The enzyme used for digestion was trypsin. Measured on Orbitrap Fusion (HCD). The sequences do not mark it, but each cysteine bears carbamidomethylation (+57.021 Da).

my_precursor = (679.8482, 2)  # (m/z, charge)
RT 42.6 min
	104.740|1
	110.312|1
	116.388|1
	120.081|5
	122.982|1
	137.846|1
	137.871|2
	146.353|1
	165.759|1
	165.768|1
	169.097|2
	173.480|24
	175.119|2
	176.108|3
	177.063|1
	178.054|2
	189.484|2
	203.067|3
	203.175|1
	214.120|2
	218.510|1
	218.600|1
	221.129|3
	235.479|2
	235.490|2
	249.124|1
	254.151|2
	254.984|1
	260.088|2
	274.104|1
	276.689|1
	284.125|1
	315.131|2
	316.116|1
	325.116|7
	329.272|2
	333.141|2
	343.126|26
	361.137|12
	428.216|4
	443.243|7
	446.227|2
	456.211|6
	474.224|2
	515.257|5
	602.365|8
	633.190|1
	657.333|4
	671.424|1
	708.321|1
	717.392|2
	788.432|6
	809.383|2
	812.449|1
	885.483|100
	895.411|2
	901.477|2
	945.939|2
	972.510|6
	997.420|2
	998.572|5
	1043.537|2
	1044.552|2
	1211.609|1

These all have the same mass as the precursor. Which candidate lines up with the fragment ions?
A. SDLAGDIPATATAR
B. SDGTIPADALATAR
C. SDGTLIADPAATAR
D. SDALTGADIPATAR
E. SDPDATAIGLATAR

Answer: B

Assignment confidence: secure
Identified fragments: y9 885.483 | b4-H2O 343.126 | b4 361.137 | y6 602.365 | y9^2 443.243 | b5-H2O 456.211 | y8 788.432 | y10 998.572 | b2 203.067 | y7 717.392 | a5 446.227 | y1 175.119 | a4 333.141 | b3 260.088 | internal PA 169.097 | b5 474.224 | internal PAD 284.125 | internal DGT 274.104